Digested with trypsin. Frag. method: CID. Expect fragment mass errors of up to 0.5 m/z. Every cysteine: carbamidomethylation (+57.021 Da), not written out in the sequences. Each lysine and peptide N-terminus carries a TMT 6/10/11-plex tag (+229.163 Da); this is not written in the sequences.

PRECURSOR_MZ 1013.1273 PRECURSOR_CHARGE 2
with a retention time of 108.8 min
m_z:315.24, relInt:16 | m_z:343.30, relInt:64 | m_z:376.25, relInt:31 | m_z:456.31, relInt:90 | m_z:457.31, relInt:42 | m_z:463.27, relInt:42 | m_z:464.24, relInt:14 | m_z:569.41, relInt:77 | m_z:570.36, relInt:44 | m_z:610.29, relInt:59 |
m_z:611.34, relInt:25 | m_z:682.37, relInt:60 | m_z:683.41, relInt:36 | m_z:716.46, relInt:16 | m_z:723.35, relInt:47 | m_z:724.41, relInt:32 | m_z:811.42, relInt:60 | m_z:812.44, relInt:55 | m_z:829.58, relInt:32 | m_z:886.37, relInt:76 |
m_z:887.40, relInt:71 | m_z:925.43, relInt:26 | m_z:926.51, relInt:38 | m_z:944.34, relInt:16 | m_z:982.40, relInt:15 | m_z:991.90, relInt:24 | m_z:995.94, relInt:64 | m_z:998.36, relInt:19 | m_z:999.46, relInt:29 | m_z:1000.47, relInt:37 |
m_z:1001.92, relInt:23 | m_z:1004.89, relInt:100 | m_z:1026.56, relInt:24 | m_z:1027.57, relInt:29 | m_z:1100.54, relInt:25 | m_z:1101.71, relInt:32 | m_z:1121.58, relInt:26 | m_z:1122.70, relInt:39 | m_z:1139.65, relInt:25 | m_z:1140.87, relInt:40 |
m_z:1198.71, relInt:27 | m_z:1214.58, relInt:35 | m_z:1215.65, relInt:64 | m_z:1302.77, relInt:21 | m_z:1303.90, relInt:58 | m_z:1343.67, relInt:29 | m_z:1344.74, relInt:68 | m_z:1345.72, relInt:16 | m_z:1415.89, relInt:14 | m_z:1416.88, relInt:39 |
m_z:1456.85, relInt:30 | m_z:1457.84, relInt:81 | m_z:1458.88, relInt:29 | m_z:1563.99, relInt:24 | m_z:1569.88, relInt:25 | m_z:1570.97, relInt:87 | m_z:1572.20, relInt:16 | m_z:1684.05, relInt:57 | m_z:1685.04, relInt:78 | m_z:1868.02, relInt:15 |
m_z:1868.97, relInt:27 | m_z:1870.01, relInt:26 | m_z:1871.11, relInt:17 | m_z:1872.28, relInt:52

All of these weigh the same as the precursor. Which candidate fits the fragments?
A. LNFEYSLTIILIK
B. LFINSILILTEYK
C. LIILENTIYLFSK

C

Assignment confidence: 99%
Peaks accounted for: 315.24 -> a1; 343.30 -> b1; 376.25 -> y1; 456.31 -> b2; 463.27 -> y2; 464.24 -> y2 13C; 569.41 -> b3; 610.29 -> y3; 611.34 -> y3 13C; 682.37 -> b4; 723.35 -> y4; 811.42 -> b5; 886.37 -> y5; 925.43 -> b6; 982.40 -> y6-NH3; 999.46 -> y6; 1004.89 -> precursor-NH3++; 1026.56 -> b7; 1100.54 -> y7; 1121.58 -> b8-H2O; 1139.65 -> b8; 1214.58 -> y8; 1302.77 -> b9; 1343.67 -> y9; 1415.89 -> b10; 1456.85 -> y10; 1569.88 -> y11